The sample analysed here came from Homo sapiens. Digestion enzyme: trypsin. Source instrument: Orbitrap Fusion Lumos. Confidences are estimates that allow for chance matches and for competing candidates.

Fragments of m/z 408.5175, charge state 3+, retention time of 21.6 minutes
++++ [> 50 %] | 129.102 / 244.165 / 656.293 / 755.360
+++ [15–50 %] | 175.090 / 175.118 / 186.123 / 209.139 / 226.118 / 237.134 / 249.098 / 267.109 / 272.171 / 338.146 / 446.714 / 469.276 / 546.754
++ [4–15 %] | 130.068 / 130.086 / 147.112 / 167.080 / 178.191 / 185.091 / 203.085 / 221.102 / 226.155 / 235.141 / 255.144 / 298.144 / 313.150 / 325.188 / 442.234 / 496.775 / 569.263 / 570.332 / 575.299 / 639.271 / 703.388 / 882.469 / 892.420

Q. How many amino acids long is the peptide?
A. The peptide is 10 residues long.

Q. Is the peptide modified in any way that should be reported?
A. Yes. On the peptide: carbamidomethylation on C7.

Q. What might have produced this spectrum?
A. MAEHVSC(cam)HPR, 0.99

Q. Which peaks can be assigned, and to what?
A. a2 175.090; y1 175.118; b2 203.085; int(HV-CO) 209.139; int(HV) 237.134; int(EH-H2O) 249.098; y2-NH3 255.144; int(EH) 267.109; y2 272.171; y7(3+) 298.144; int(AEH) 338.146; y7(2+) 446.714; y9(2+) 546.754; y4 569.263; y5-NH3 639.271; y5 656.293; y6 755.360; y7 892.420